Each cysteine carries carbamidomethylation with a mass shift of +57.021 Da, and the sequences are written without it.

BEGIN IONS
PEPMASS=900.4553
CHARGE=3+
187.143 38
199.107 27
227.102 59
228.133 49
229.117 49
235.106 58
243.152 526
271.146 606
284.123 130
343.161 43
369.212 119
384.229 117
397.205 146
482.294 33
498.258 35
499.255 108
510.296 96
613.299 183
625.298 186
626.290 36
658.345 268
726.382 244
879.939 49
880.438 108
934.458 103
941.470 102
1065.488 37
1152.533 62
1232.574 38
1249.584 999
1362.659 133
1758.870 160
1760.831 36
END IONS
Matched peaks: 658.345 is y5, 934.458 is y7 +FE, 1065.488 is y8 +M, 1152.533 is y9 +S, 1249.584 is y10 +P, 625.298 is y10(2+), 1362.659 is y11 +I, 1758.870 is y15, 879.939 is y15(2+), 271.146 is b2 +[+26.0157]-ML, 384.229 is b3 +L, 499.255 is b4 +D, 613.299 is b5 +N, 726.382 is b6 +I, 941.470 is b8 +NT, 1232.574 is y10-17, 243.152 is a2, 199.107 is internal-TP, 227.102 is internal-PE, 228.133 is internal-NI, 229.117 is internal-LD, 284.123 is internal-PEG, 343.161 is internal-LDN, 397.205 is internal-PEGI
Peptide: [+26.0157]-MLLDNINTPEGIIPSMFEPEREK
Confidence: high, 90%
Modified residues: an acetaldehyde adduct on the N-terminus
Calculated mass: 2698.3346 Da
Share of listed intensity explained: 89%
Bond coverage: 12 of 22
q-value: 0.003

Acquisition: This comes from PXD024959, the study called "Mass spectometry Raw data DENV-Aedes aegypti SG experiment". Organisms in this study: Aedes aegypti and Dengue virus. Proteins were digested with trypsin.